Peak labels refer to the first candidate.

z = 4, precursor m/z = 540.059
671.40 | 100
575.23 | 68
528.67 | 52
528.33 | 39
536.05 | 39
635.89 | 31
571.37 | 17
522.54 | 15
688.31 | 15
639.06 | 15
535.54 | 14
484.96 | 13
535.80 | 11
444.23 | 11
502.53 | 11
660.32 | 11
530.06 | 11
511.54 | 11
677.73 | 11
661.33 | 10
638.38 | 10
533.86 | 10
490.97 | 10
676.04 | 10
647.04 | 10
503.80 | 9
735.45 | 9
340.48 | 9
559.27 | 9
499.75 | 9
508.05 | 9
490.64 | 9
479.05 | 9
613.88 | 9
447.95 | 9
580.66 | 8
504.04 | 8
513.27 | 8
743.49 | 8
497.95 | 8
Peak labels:
743.49	y6
571.37	y9^2+ +LER
635.89	y10^2+ +E
671.40	y11^2+ +A
735.45	y12^2+ +K
490.64	y12^3+
528.33	y13^3+ +L
638.38	y16^3+ +KSD
575.23	b5
688.31	b6 +L
444.23	b8^2+ +KA
499.75	b9-H2O^2+
660.32	a6
535.80	prec-NH3^4+
490.97	y12^3+ isotope
528.67	y13^3+ isotope
Proposed peptides: {"(ac)-SDKSDLKAELERKKQRLA": "good"}
Mods: acetylation on the N-terminus; Molecular formula: C91H161N29O31; Explained intensity: 60%; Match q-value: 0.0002; Observed mass: 2156.207 Da; Order taken from the database: S1-D2, K3-D5, L10-R12, K13-A18

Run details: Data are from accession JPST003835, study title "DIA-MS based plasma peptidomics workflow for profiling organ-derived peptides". This one is from Mus musculus. Recorded for this sample: material: liver; extract: endogenous peptide extract. Measurement was carried out with no protease digestion. Instrument used: timsTOF HT.